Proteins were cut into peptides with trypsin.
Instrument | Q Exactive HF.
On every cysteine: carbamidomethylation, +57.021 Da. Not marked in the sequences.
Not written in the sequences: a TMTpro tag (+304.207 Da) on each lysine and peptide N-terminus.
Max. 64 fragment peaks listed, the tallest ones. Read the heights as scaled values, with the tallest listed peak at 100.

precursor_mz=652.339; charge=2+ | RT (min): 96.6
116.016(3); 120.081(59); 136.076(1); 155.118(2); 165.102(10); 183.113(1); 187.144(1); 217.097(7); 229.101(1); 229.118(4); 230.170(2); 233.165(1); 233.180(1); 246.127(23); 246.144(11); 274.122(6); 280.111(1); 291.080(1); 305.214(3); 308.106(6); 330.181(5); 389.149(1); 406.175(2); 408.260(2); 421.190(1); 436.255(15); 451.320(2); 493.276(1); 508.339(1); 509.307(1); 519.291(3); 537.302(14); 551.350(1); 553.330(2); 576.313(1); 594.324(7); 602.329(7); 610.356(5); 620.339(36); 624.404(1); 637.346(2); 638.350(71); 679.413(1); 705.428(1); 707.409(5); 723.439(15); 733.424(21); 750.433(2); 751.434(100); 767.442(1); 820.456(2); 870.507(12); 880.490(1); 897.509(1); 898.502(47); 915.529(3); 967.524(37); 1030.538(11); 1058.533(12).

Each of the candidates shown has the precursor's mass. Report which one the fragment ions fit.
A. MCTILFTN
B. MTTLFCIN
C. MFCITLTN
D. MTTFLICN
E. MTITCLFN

Which one? B, MTTLFCIN. How many b and y ions match? 1 for A, 8 for B, 1 for C, 5 for D and 3 for E.

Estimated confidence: 99%
Annotated peaks: {"120.081": "imm(F)", "229.118": "y2-NH3", "246.127": "int(CI-CO)", "246.144": "y2", "274.122": "int(CI)", "280.111": "int(FC-CO)", "305.214": "whole tag", "308.106": "int(FC)", "389.149": "y3-NH3", "406.175": "y3", "408.260": "a1", "421.190": "int(LFC)", "436.255": "b1", "509.307": "a2", "519.291": "b2-H2O", "537.302": "b2", "610.356": "a3", "620.339": "b3-H2O", "638.350": "b3", "723.439": "a4", "733.424": "b4-H2O", "751.434": "b4", "870.507": "a5", "880.490": "b5-H2O", "898.502": "b5", "1030.538": "a6", "1058.533": "b6"}